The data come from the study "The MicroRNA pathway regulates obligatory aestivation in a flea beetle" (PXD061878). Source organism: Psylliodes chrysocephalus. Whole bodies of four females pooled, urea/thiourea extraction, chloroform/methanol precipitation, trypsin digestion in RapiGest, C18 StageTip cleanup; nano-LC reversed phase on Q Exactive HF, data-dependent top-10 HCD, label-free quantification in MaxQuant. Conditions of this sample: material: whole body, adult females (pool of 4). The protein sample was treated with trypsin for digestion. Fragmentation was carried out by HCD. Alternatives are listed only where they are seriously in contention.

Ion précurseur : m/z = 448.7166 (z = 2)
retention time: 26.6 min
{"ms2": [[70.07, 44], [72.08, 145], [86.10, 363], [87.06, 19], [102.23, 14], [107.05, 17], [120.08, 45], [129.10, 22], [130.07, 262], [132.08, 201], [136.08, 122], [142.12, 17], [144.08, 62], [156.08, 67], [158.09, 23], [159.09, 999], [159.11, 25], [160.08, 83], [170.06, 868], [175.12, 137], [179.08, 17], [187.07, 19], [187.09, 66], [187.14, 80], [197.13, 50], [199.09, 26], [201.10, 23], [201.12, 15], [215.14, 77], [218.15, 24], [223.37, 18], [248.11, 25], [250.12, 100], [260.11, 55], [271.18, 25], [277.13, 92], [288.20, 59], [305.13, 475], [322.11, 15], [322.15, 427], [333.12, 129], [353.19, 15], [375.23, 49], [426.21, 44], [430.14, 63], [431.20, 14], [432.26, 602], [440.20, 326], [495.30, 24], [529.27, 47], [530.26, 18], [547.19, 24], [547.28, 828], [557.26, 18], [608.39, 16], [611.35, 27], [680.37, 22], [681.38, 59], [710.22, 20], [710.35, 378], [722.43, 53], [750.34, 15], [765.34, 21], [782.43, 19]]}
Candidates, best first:
* WYDGSLR: 99%
Theoretical neutral mass: 895.4188 Da
Precursor mass error: -0.2 ppm
Intensity explained: 55%
Bond coverage: 6 of 6
Measured neutral mass: 895.419 Da
Order taken from the database: none
Interpreted peaks: 86.10 -> immonium L/I, 136.08 -> immonium Y, 158.09 -> y1-NH3, 159.09 -> immonium W, 175.12 -> y1, 271.18 -> y2-NH3, 288.20 -> y2, 322.15 -> a2, 375.23 -> y3, 432.26 -> y4, 440.20 -> precursor-NH3^2, 529.27 -> y5-H2O, 530.26 -> y5-NH3, 547.28 -> y5, 710.35 -> y6